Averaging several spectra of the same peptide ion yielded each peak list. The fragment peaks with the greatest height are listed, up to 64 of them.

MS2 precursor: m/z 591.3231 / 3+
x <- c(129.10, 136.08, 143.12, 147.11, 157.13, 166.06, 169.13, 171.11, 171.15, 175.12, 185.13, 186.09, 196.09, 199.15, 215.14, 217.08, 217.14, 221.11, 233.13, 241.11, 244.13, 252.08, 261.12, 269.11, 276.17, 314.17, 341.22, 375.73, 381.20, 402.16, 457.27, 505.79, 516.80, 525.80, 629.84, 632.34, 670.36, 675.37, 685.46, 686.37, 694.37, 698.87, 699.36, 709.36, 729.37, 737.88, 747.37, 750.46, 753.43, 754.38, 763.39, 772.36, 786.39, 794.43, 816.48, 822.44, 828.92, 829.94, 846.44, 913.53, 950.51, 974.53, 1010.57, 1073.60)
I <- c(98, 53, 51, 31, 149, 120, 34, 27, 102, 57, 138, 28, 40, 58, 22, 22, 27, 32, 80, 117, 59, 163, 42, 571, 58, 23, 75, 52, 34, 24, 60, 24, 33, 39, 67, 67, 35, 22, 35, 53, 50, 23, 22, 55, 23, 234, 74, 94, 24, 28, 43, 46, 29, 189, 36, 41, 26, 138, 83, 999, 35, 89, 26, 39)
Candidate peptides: {"IAISEGQVKVDGAVETR": "near certain, 99%"}
Mods: none
Formula: C75H130N22O27
Calculated monoisotopic mass: 1770.9476 Da
Identified fragments: [(175.12, "y1 +R"), (276.17, "y2 +T"), (632.34, "y6"), (747.37, "y7 +D"), (846.44, "y8 +V"), (974.53, "y9 +K"), (1073.60, "y10 +V"), (629.84, "y12 2+ +GQ"), (694.37, "y13 2+ +E"), (737.88, "y14 2+ +S"), (794.43, "y15 2+ +I"), (829.94, "y16 2+ +A"), (185.13, "b2 +IA"), (244.13, "y4-NH3 2+"), (157.13, "a2"), (402.16, "internal-SEGQ")]

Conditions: Sample from Escherichia coli. The fragments were produced by HCD.